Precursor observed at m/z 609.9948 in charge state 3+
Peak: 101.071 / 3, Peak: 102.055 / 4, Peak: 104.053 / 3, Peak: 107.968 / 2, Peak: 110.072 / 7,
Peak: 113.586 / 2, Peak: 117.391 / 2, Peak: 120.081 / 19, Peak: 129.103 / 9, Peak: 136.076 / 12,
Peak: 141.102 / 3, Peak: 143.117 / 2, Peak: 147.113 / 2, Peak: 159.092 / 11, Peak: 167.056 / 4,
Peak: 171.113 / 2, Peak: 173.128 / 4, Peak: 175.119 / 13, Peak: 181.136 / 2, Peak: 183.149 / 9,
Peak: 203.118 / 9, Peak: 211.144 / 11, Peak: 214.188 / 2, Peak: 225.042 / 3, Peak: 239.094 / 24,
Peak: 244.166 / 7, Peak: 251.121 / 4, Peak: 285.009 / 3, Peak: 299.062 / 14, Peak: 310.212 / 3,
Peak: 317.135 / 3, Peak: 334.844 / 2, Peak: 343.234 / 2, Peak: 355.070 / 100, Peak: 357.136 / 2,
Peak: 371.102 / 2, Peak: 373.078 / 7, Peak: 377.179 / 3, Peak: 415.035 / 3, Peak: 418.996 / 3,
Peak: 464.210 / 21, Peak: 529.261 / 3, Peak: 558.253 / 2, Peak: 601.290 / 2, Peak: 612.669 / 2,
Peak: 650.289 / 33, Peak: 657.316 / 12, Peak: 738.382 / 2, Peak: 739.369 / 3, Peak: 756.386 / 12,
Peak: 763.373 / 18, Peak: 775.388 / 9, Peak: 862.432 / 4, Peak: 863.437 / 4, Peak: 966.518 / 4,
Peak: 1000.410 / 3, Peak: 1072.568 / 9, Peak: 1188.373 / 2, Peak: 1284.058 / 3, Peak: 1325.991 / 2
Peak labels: 175.119 -> y1 +R | 377.179 -> y3 +SD | 464.210 -> y4 +S | 650.289 -> y5 +W | 763.373 -> y6 +L | 862.432 -> y7 +V | 1072.568 -> y9 +PL | 171.113 -> b2 +VA | 529.261 -> b5 +TEQ | 657.316 -> b6 +Q | 756.386 -> b7 +V | 966.518 -> b9 +PL | 317.135 -> y5-NH3++ | 738.382 -> b7-H2O | 739.369 -> b7-NH3 | 143.117 -> a2 | 244.166 -> a3 | 310.212 -> internal VPL | 101.071 -> Q immonium | 102.055 -> E immonium | 159.092 -> W immonium
Interpretation: VATEQQVPLVLWSSDR (prob. 99%)
Mods: none; Chemical formula: C81H130N22O26; Precursor error: +5.4 ppm; Matched intensity: 36%; Backbone bonds with an ion: 10 of 15; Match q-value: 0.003; Species: Mus musculus

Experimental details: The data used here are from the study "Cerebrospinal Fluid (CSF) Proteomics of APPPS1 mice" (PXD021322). The sample material stems from Mus musculus. Proteolysis was carried out with trypsin. Peptides were fragmented with HCD and the spectra were recorded on Q Exactive.